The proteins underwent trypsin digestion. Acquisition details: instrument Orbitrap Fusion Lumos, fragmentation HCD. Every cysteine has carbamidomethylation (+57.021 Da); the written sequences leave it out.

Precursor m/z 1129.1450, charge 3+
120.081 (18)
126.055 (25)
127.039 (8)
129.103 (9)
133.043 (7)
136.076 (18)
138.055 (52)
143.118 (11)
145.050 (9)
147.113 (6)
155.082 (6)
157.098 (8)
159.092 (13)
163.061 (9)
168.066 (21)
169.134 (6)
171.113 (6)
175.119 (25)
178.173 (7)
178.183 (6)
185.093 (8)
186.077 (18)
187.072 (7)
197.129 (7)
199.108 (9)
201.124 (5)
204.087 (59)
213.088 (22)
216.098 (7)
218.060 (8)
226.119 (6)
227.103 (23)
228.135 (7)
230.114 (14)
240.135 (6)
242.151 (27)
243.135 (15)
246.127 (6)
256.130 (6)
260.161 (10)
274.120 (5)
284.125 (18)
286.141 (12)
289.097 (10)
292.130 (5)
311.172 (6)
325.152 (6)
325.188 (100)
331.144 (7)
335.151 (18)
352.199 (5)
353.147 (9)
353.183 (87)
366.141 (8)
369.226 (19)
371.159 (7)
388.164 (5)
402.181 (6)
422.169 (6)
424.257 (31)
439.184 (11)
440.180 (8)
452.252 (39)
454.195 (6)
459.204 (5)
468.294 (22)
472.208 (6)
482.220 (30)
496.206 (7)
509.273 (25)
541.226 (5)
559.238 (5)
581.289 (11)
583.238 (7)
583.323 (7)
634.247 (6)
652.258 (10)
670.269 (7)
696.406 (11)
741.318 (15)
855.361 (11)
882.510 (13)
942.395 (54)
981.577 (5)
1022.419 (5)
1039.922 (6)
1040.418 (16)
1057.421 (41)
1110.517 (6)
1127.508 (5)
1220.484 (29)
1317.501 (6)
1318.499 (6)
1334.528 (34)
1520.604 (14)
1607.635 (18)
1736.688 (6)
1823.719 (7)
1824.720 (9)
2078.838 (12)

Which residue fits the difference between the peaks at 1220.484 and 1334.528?
The observed gap, 114.044, agrees with the residue mass of asparagine (N), 114.043.

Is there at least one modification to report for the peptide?
Yes, it carries cyclisation to pyroglutamate on the N-terminus.

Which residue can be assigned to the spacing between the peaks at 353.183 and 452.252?
The difference is 99.069, which corresponds to valine (V), residue mass 99.068.

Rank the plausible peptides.
(-17.03)-QAGLVGEPDPEGSSPGTSESWNYDSNCVFCR [0.99]

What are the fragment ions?
* 325.188 = a4
* 353.183 = b4
* 942.395 = y7
* 1057.421 = y8
* 452.252 = b5
* 1334.528 = y10
* 424.257 = a5
* 482.220 = y3
* 1220.484 = y9
* 242.151 = internal AGL
* 509.273 = b6
* 175.119 = y1
* 120.081 = immonium F
* 136.076 = immonium Y
* 284.125 = internal GEP
* 1607.635 = y12
* 335.151 = y2
* 741.318 = y5
* 1520.604 = y11
* 159.092 = immonium W
* 286.141 = internal VGE
* 2078.838 = y17
* 855.361 = y6
* 581.289 = y4
* 439.184 = internal EPDP
* 1824.720 = y14 isotope
* 371.159 = y5++
* 1823.719 = y14
* 133.043 = immonium C(cam)
* 583.238 = internal PDPEGS
* 496.206 = internal PDPEG
* 472.208 = internal PGTSE
* 1318.499 = y10-NH3 isotope
* 256.130 = internal PGT
* 1039.922 = y17++
* 1736.688 = y13
* 1317.501 = y10-NH3
* 155.082 = a2
* 559.238 = internal PGTSES
* 388.164 = internal SWN

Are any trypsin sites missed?
Missed sites: 0.